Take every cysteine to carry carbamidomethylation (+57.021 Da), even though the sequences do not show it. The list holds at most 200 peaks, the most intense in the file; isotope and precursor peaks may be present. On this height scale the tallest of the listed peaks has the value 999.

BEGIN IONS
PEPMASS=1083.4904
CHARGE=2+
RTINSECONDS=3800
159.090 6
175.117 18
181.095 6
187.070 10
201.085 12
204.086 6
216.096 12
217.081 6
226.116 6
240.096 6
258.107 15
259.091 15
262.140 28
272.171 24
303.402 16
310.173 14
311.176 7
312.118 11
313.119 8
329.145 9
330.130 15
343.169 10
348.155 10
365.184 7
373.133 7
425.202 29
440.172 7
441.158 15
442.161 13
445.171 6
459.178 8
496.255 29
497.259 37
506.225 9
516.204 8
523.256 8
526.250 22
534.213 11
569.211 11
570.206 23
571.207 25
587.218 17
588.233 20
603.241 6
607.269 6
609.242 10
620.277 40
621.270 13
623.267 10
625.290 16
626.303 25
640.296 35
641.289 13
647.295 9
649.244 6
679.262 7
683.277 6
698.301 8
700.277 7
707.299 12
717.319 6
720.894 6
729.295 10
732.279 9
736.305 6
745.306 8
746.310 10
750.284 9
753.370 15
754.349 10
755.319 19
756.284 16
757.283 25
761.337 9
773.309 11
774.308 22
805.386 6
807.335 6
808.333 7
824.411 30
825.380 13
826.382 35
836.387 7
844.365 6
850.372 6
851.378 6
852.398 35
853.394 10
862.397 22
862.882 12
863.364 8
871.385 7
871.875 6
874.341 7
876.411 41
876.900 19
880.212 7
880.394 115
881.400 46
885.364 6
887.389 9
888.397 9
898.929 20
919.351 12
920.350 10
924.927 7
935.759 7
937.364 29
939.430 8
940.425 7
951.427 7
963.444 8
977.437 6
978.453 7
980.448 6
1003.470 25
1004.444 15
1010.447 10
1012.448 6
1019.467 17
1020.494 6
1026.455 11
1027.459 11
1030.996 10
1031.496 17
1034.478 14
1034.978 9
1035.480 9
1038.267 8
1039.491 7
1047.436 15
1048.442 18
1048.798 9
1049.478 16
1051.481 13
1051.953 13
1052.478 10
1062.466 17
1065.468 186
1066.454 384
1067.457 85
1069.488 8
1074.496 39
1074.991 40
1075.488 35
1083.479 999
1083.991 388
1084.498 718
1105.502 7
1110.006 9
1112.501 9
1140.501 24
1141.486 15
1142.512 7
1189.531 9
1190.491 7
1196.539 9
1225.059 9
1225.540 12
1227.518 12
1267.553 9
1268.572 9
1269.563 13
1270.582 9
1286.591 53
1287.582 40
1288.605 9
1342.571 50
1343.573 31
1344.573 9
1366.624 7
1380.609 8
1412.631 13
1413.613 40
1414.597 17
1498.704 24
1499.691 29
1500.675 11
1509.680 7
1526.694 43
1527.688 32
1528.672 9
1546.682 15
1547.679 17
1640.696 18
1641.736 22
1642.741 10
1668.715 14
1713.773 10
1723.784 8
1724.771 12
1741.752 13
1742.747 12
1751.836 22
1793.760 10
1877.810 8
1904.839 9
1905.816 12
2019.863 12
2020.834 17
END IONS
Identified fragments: y2 +DK (262.140), y3 +Y (425.202), y4 +T (526.250), y5 +N (640.296), y6 +I (753.370), y7 +A (824.411), y8 +D (939.430), y9 +S (1026.455), y10 +Y (1189.531), y11 +P (1286.591), y13 +PY (1546.682), b3 +ARD (343.169), b4 +Y (506.225), b5 +N (620.277), b6 +P (717.319), b7 +Y (880.394), b8 +P (977.437), b9 +Y (1140.501), b10 +S (1227.518), b11 +D (1342.571), b12 +A (1413.613), b12²⁺ (707.299), b13 +I (1526.694), b15 +NT (1741.752), b15²⁺ (871.385), b16 +Y (1904.839), b17 +D (2019.863), b17²⁺ (1010.447), y5-NH3 (623.267), y11-H2O (1268.572), y11-NH3 (1269.563), y13-H2O (1528.672), b5-NH3 (603.241), b7-H2O (862.397), b7-NH3 (863.364), b12-H2O²⁺ (698.301), b13-NH3 (1509.680), b15-H2O (1723.784), b15-NH3 (1724.771), b15-NH3²⁺ (862.882), a7 (852.398), a15 (1713.773), precursor-H2O²⁺ (1074.496), internal-PYS (348.155), b7 isotope (881.400), y8 isotope (940.425), y9 isotope (1027.459), precursor-H2O²⁺ isotope (1074.991), precursor-H2O²⁺ 2nd isotope (1075.488), b11 isotope (1343.573), b11 2nd isotope (1344.573), b13 isotope (1527.688), y13 isotope (1547.679), b15 isotope (1742.747)
Rank 1: ARDYNPYPYSDAINTYDK
How sure: near certain
Not ruled out: none close
Modified residues: none; Monoisotopic mass: 2164.9702 Da; Precursor error: -1.8 ppm; Explained intensity: 20%; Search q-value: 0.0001; Species: Homo sapiens; Measured neutral mass: 2164.966 Da; Residues whose order the peaks leave open: A1-D3

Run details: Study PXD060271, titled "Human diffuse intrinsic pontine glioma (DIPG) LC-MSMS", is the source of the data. Sample organism: Homo sapiens. Sample conditions: material: cells; extract: anti-Flag immunoprecipitation. For digestion, trypsin was used. Spectra from Q Exactive HF, fragmentation method HCD.